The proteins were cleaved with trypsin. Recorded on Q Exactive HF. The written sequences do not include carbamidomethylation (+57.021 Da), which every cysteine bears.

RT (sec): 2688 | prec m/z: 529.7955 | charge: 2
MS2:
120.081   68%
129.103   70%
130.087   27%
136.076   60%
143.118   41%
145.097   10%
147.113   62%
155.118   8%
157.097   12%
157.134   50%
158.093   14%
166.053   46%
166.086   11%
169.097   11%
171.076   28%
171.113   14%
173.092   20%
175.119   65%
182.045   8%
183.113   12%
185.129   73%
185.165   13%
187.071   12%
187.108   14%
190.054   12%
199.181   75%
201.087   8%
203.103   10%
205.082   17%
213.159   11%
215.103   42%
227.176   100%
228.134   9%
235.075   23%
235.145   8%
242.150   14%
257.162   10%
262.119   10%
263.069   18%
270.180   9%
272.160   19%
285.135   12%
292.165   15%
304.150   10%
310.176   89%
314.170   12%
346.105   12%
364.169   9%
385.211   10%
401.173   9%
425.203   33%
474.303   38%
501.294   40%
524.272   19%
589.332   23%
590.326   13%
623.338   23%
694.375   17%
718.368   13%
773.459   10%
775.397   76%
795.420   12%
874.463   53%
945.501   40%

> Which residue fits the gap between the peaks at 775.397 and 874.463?
The gap is 99.066, which matches valine (V), residue mass 99.068.

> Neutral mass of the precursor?
1057.576 Da, found by subtracting 1.00728 from the m/z and multiplying the difference by 2.

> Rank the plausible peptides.
IAVGEDVTVR (prob. 0.99)

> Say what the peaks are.
175.119 y1, 474.303 y4, 589.332 y5, 718.368 y6, 775.397 y7, 874.463 y8, 945.501 y9, 185.129 b2, 158.093 y1-NH3, 257.162 y2-NH3, 157.134 a2, 228.134 internal AVG